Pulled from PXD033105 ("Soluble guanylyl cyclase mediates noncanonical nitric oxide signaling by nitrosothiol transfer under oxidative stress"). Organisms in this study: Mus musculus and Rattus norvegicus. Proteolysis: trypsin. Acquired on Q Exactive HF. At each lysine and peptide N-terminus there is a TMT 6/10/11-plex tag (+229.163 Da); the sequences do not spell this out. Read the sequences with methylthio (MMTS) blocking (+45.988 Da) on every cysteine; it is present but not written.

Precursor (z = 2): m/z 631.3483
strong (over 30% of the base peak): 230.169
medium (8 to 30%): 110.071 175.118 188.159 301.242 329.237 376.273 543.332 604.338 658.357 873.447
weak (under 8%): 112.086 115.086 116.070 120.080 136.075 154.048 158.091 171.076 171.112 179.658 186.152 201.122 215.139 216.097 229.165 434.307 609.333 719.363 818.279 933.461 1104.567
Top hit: VVDDTNITR [secure, 99%]
Error: -4.5 ppm; Backbone bonds with an ion: 5 of 8; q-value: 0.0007; Observed mass: 1260.682 Da
Fragment assignments:
175.12  y1
604.34  y5
719.36  y6
933.46  y8
329.24  b1
543.33  b3
658.36  b4
873.45  b6
158.09  y1-17
301.24  a1
215.14  internal-IT
216.10  internal-TN
112.09  imm R-17
230.17  tag ion